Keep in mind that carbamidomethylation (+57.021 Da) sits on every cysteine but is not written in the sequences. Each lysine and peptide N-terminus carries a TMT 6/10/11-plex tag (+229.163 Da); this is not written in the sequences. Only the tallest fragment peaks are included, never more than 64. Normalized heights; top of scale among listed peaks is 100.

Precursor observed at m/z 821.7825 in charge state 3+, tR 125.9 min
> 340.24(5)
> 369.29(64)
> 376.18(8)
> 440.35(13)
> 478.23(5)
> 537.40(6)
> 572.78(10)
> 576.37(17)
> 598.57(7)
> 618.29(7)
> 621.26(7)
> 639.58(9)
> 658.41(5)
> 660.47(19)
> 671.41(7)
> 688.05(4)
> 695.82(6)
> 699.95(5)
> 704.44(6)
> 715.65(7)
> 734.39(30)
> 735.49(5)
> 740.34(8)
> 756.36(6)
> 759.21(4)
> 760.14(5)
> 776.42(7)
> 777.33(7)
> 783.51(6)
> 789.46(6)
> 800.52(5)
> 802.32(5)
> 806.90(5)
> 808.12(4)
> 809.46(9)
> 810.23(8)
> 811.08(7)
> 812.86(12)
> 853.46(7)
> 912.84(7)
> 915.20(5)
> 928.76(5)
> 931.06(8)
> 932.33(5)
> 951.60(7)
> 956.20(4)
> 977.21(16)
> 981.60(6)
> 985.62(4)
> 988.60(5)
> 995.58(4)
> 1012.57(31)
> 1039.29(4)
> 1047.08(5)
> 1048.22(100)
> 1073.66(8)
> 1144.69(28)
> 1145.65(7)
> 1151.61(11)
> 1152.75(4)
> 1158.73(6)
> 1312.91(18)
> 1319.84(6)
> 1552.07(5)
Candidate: M(+15.99)IMLPLEAPAPAATATGAAAPPR 50%; or MIM(+15.99)LPLEAPAPAATATGAAAPPR 50%
Taxon: Paratrimastix pyriformis
Measured neutral mass: 2462.326 Da
Annotated peaks (first sequence):
369.29  y3
440.35  y4
572.78  b8²⁺
576.37  y13²⁺
639.58  y7
660.47  y15²⁺
734.39  b4
735.49  b4 isotope
740.34  y8
977.21  b18²⁺
1012.57  b19²⁺
1048.22  b20²⁺
1073.66  b7
1144.69  b8
1145.65  b8 isotope
1151.61  y13
1152.75  y13 isotope
1312.91  b10
1319.84  y15
1552.07  b13

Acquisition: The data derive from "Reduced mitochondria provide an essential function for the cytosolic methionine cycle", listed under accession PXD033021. The specimen is from Paratrimastix pyriformis. Sample details: material: cells; tmt channels: differential centrifugation subcellular fractions (LOPIT). Proteins were digested with trypsin. Fragment spectra were generated by CID and measured on Orbitrap Fusion. The fragment scans are low resolution (about ±0.5 m/z).